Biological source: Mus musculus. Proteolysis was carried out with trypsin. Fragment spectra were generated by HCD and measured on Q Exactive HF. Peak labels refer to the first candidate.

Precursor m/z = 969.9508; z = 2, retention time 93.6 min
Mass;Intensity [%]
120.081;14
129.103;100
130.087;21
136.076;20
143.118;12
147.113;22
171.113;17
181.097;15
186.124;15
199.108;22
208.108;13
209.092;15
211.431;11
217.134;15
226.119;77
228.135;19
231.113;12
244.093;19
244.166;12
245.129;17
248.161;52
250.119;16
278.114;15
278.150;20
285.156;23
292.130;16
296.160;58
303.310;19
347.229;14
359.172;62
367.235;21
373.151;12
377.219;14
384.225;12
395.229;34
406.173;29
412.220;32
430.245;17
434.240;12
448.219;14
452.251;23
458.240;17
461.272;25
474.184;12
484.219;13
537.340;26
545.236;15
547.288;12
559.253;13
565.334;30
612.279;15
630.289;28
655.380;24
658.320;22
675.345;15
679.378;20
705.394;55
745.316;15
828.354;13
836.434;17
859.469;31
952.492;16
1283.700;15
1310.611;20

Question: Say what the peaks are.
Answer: {"y1": 147.11, "y2": 248.16, "y3": 347.23, "y4": 461.27, "y6": 705.39, "y7": 836.43, "b3": 373.15, "b5": 630.29, "b6": 745.32, "y1-H2O": 129.10, "y1-NH3": 130.09, "b4-NH3": 484.22, "b5-H2O": 612.28, "b7-H2O": 828.35, "a2": 231.11, "PFN internal": 359.17, "PFNV internal": 458.24, "EDTQ internal": 474.18, "immonium F": 120.08}

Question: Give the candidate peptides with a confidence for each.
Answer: (-17.03)-QFNKEDTQEMPFNVTK
ID confidence: very high, 99%

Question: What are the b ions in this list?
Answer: b3, b5 and b6.

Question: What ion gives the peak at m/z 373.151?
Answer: m/z 373.151 represents b3, namely the first 3 residues (QFN), charge 1+.

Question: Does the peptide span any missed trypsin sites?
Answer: Number missed: 1, directly after K4.

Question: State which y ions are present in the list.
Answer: y1, y2, y3, y4, y6 and y7.